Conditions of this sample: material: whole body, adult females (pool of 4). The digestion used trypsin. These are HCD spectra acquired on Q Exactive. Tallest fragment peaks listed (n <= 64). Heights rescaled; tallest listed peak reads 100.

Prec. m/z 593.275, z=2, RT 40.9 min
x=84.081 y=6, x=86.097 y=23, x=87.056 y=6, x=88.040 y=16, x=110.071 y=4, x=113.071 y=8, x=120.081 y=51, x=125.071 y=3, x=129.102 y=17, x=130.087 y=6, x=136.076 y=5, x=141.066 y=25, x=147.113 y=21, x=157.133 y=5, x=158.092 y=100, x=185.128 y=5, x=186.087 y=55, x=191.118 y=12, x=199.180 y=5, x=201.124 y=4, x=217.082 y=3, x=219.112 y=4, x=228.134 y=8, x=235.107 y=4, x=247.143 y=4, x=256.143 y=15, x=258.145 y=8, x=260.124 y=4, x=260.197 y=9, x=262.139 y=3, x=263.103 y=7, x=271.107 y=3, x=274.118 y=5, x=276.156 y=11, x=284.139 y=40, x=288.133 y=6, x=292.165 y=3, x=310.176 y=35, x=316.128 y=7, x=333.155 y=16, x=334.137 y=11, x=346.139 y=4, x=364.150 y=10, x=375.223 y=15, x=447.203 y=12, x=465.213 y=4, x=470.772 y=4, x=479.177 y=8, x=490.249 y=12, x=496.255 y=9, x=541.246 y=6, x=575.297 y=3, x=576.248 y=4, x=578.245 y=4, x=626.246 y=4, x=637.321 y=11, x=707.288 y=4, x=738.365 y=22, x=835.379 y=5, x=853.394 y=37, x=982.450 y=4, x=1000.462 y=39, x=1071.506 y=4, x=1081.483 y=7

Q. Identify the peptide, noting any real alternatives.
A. NAFDTFDVEK
Reliability: 0.99
Runners-up: none

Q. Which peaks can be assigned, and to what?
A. {"y1 +K": 147.11, "y2 +E": 276.16, "y3 +V": 375.22, "y4 +D": 490.25, "y5 +F": 637.32, "y6 +T": 738.37, "y7 +D": 853.39, "y8 +F": 1000.46, "y9 +A": 1071.51, "b2 +NA": 186.09, "b3 +F": 333.16, "y1-H2O": 129.10, "y1-NH3": 130.09, "y2-H2O": 258.15, "y7-H2O": 835.38, "y8-H2O": 982.45, "b3-NH3": 316.13, "a1": 87.06, "a2": 158.09, "int(AF-CO)": 191.12, "int(DT)": 217.08, "int(AF)": 219.11, "int(FD-CO)": 235.11, "int(FD)": 263.10, "int(AFD)": 334.14, "int(FDT-H2O)": 346.14, "int(FDT)": 364.15, "int(DTFD)": 479.18, "immonium K-NH3": 84.08, "immonium D": 88.04, "immonium F": 120.08}

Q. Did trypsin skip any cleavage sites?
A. No missed sites.

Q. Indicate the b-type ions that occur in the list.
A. b2 and b3.